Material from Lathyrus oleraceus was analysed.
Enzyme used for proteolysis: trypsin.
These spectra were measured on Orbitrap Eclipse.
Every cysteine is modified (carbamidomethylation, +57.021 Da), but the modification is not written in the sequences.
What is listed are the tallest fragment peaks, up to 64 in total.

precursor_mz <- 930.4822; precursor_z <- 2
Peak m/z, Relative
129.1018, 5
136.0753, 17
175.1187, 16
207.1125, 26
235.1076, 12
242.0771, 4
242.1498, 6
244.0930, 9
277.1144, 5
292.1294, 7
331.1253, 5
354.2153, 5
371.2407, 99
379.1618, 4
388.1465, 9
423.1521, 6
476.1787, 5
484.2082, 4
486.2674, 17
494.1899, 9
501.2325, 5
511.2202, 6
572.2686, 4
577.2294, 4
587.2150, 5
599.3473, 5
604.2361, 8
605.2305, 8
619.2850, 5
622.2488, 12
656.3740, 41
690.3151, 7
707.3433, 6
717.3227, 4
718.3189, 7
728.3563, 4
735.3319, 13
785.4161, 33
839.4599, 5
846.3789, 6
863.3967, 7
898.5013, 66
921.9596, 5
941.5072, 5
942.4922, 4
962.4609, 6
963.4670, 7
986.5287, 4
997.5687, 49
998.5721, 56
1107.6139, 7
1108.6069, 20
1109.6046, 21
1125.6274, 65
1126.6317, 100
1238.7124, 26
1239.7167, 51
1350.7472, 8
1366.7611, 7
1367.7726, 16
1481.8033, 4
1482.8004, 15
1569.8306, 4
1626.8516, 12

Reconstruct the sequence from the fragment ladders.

The 2+ precursor at m/z 930.4822 corresponds to a neutral mass of 1858.950 Da.

The y series goes from the C-terminus, and its starting value is water plus a proton (19.018):
y1 175.1187: +156.1009 = R
y3 371.2407: +196.1220 = a gap, perhaps P + V
y4 486.2674: +115.0267 = D
y5 599.3473: +113.0799 = L/I
y6 656.3740: +57.0267 = G
y7 785.4161: +129.0421 = E
y8 898.5013: +113.0852 = L/I
y9 997.5687: +99.0674 = V
y10 1125.6274: +128.0587 = Q
y11 1238.7124: +113.0850 = L/I
y12 1366.7611: +128.0487 = Q
y13 1481.8033: +115.0422 = D
From the last y ion to the whole peptide (MH+): 378.15 = an unassigned stretch

With a proton (1.007) as the starting point, the b ladder from the N-terminus reads:
b2 235.1076: +234.1003 = a gap, perhaps A + Y, or F + S, or H + P
b3 292.1294: +57.0218 = G
b4 379.1618: +87.0324 = S
b5 494.1899: +115.0281 = D
b6 622.2488: +128.0589 = Q
b7 735.3319: +113.0831 = L/I
b8 863.3967: +128.0648 = Q
b9 962.4609: +99.0642 = V

What the steps support is <234.1003>GSDQLQVLEGLD<196.1220>R; they leave the rest open. Mass does not tell L from I, so L stands for either.

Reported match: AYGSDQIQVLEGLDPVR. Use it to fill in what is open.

AY accounts for the 234.1003 gap (calc. 234.100).
PV accounts for the 196.1220 gap (calc. 196.121).
The whole peptide comes to 1858.942 Da, against 1858.950 measured.

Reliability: secure, 99%
Fragment annotation:
136.0753	imm(Y)
175.1187	y1
207.1125	a2
235.1076	b2
242.1498	int QI
244.0930	int DQ
292.1294	b3
331.1253	int SDQ
354.2153	y3-NH3
371.2407	y3
379.1618	b4
388.1465	int GSDQ
423.1521	int YGSD
476.1787	b5-H2O
486.2674	y4
494.1899	b5
599.3473	y5
604.2361	b6-H2O
622.2488	b6
656.3740	y6
717.3227	b7-H2O
735.3319	b7
785.4161	y7
863.3967	b8
898.5013	y8
921.9596	precursor-NH3^2+
962.4609	b9
997.5687	y9
998.5721	y9 isotope
1107.6139	y10-H2O
1108.6069	y10-NH3
1109.6046	y10-NH3 isotope
1125.6274	y10
1238.7124	y11
1366.7611	y12
1481.8033	y13